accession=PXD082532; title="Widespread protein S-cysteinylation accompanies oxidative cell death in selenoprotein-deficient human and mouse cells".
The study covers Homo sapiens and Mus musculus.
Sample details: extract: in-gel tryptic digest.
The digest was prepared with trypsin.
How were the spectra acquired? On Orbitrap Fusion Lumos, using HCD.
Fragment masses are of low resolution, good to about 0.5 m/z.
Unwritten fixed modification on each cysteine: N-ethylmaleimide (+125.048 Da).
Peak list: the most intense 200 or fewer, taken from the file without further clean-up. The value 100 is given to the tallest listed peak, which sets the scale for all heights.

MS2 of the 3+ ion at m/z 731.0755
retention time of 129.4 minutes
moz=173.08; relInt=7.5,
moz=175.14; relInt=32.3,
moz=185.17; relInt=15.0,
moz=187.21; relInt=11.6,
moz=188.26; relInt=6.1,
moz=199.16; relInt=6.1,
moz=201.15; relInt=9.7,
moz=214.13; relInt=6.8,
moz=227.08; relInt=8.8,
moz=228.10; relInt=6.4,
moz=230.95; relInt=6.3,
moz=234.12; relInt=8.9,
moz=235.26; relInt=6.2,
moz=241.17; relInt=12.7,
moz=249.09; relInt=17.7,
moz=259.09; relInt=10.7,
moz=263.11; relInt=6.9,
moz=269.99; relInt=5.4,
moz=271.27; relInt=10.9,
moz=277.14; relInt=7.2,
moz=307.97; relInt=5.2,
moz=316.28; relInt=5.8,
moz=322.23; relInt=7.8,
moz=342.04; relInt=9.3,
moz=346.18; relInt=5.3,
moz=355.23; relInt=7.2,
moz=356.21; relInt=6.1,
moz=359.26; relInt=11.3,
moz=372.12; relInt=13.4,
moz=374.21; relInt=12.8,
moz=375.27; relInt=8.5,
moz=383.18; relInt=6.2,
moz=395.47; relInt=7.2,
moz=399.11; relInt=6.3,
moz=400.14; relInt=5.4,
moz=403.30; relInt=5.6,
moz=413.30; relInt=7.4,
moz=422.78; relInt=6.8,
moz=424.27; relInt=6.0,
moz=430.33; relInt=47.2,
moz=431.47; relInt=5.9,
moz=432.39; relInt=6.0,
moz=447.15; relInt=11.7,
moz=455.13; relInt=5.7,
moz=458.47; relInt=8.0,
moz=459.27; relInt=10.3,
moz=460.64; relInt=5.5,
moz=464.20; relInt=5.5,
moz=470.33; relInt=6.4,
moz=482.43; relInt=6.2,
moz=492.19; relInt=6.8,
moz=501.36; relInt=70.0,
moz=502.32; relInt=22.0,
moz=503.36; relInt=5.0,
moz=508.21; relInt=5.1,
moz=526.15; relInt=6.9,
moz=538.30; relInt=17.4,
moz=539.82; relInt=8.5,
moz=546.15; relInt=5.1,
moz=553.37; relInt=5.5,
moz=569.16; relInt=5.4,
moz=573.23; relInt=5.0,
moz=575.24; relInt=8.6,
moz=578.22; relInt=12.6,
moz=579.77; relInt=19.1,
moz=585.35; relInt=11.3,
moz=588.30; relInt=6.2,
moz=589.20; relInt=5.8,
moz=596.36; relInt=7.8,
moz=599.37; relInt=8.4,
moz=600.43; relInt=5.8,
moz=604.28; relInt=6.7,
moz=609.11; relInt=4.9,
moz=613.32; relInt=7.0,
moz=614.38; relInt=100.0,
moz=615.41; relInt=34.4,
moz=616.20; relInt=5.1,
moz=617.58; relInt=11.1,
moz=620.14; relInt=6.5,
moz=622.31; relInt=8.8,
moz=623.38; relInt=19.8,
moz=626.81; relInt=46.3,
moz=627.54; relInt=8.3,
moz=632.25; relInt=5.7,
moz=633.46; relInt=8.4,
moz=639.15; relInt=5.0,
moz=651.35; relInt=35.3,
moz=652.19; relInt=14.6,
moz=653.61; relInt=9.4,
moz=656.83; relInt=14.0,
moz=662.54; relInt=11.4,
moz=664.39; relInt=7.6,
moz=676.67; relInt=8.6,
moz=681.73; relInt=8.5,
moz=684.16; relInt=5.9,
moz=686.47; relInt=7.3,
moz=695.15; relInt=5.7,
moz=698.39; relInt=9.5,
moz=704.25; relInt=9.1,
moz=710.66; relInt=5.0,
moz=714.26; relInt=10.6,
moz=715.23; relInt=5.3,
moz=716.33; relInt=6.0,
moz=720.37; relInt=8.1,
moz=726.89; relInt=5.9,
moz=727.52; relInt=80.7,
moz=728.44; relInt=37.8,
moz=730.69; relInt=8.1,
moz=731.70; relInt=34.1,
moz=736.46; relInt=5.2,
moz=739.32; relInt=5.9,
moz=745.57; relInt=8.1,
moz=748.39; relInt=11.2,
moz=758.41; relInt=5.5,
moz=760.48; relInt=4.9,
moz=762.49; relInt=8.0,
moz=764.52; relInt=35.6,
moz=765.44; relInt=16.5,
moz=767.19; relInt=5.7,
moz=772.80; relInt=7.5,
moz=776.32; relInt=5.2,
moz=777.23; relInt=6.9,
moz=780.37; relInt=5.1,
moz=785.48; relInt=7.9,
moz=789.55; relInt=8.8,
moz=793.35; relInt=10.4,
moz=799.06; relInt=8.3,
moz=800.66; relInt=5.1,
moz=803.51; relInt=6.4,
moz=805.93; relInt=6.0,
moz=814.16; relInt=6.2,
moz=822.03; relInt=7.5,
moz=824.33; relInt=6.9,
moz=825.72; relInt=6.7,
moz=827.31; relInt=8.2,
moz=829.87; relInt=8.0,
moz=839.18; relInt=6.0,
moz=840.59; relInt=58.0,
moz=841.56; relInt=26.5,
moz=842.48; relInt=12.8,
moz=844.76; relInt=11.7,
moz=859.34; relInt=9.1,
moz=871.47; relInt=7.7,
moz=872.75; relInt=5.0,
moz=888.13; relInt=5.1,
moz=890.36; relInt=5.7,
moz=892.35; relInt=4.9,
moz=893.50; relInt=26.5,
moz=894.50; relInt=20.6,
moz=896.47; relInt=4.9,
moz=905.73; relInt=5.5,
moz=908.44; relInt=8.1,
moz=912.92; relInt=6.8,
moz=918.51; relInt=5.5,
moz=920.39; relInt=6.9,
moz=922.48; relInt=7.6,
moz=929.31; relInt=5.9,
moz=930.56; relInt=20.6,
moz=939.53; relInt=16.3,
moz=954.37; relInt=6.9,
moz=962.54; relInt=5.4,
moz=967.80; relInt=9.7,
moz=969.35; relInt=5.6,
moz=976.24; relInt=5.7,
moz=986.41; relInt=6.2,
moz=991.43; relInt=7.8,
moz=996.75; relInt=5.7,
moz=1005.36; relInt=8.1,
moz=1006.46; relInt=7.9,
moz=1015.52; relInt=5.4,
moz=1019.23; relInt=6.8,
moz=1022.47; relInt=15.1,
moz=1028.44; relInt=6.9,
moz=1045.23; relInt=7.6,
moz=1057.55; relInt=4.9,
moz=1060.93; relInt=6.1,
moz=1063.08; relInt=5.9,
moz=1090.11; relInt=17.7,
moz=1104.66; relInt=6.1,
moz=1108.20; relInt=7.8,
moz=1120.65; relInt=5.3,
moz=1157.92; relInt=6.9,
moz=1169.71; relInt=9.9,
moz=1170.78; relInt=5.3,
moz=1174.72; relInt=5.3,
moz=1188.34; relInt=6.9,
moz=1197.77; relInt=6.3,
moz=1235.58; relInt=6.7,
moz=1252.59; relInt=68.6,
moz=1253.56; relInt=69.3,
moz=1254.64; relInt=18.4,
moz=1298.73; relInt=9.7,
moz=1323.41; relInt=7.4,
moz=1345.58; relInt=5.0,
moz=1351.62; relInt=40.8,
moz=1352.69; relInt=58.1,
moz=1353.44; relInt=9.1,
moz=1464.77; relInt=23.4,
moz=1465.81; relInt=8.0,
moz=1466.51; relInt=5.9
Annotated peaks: 614.38 (y6), 727.52 (y7), 501.36 (y5), 1252.59 (b11), 840.59 (y8), 430.33 (y4), 626.81 (b11 2+), 1351.62 (b12), 728.44 (y7 13C), 764.52 (b7), 651.35 (b6), 615.41 (y6 13C), 175.14 (y1), 841.56 (y8 13C), 893.50 (b8), 1464.77 (b13), 502.32 (y5 13C), 623.38 (a6), 538.30 (b5), 765.44 (b7 13C), 939.53 (y9), 1022.47 (b9), 652.19 (b6 13C), 241.17 (b4 2+), 585.35 (y11 2+), 359.26 (y3), 714.26 (y13 2+), 1169.71 (y11), 1298.73 (y12), 789.55 (b14 2+), 676.67 (b12 2+), 1465.81 (b13 13C), 277.14 (b2), 424.27 (b3), 431.47 (y4 13C), 1170.78 (y11 13C)
Rank 1: [Delta:H(2)C(2)]-IHFGGLIEEDDVILLAAALR - 0.70
Measured neutral mass: 2190.205 Da